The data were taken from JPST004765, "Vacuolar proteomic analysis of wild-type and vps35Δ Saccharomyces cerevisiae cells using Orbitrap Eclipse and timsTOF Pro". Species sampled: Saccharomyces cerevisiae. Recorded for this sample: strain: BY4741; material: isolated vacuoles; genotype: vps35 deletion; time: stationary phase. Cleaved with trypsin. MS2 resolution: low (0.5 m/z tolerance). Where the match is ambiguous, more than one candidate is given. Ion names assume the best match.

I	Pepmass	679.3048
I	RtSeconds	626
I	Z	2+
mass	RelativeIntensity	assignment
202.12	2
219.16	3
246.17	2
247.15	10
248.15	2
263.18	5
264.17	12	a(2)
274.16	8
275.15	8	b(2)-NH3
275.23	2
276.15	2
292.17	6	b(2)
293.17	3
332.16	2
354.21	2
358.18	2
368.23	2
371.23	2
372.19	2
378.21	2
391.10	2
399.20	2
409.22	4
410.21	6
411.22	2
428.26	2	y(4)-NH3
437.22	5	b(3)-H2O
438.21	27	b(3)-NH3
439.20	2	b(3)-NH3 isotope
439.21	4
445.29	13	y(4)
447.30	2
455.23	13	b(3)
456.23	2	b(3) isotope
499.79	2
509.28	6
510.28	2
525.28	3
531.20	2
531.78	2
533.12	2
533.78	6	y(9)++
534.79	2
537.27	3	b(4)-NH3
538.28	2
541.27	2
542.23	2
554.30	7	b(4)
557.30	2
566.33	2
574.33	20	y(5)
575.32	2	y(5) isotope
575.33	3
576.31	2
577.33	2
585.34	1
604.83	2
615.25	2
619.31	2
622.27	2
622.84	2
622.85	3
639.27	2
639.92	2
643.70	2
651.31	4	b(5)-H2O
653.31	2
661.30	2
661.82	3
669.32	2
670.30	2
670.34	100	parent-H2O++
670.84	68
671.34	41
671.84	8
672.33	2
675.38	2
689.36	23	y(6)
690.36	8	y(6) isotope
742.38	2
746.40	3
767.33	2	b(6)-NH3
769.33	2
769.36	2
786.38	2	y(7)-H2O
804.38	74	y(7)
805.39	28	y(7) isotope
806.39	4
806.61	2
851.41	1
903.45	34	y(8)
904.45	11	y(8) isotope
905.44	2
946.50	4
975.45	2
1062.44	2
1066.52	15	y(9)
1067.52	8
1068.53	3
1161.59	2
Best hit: QYYVDDEGNVR [99%]
Modifications: none
Elemental formula: C58H84N16O22
Calculated monoisotopic mass: 1356.5946 Da
Error: +0.3 ppm
Intensity explained: 59%
Cleavages seen: 6 of 10
From protein: DNA replication fork-blocking protein FOB1 (FOB1, O13329)
Residues: 126-136
Precursor neutral mass: 1356.595 Da